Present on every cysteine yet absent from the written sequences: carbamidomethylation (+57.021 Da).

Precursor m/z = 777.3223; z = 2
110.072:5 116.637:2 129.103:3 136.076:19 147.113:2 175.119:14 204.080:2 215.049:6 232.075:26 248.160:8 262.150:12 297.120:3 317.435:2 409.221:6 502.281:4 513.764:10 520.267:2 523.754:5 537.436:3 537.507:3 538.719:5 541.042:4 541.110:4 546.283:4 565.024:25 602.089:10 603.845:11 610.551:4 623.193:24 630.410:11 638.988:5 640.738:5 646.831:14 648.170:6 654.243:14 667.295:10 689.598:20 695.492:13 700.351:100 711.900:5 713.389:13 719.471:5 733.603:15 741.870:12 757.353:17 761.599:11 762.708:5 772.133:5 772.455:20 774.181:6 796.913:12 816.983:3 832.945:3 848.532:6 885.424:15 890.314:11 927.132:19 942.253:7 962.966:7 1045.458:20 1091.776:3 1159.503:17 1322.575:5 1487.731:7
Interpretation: ACYNCGQPGHFSR
Confidence: 99%
Elemental formula: C64H92N22O20S2
Residues whose order the peaks leave open: A1-C2, G6-Q7, P8-G9
Fragment ions: imm H 110.07, imm Y 136.08, y1 175.12, a2 204.08, b2 232.08, y2 262.15, y3 409.22, y4 546.28, y6 700.35, y8 885.42, y9 1045.46, y10 1159.50, y11 1322.58

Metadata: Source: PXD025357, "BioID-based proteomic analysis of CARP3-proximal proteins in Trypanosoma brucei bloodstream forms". The sample derives from Trypanosoma brucei. The sample: material: cells; time: bloodstream form. The proteins had been digested by trypsin. Acquisition instrument: Q Exactive. Note that fragments of known charge are reported as if singly charged.